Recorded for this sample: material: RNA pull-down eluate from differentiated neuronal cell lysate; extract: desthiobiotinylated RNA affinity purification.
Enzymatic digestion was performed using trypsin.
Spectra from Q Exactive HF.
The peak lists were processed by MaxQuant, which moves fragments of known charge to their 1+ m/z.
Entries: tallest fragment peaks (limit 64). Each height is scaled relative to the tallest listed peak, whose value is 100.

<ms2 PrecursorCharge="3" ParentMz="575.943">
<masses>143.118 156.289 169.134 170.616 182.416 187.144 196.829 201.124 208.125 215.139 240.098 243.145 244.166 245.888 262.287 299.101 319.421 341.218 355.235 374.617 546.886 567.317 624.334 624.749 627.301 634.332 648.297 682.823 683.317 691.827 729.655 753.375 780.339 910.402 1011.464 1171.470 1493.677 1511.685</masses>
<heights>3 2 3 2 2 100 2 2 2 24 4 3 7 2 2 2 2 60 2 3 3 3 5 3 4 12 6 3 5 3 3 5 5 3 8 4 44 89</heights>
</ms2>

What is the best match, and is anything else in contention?
TLEENKEEEGPEPPK
ID confidence: firm

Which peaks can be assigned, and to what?
a2 = 187.14; b2 = 215.14; int NK = 243.15; y2 = 244.17; y3 = 341.22; y5 = 567.32; y6 = 624.33; y11 2+ = 627.30; y12-H2O 2+ = 682.82; y12-NH3 2+ = 683.32; y12 2+ = 691.83; y7 = 753.38; y9 = 1011.46; y13-H2O = 1493.68; y13 = 1511.69

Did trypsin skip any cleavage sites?
n = 1; after K6.

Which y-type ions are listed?
y2, y3, y5, y6, y7, y9, y11, y12 and y13.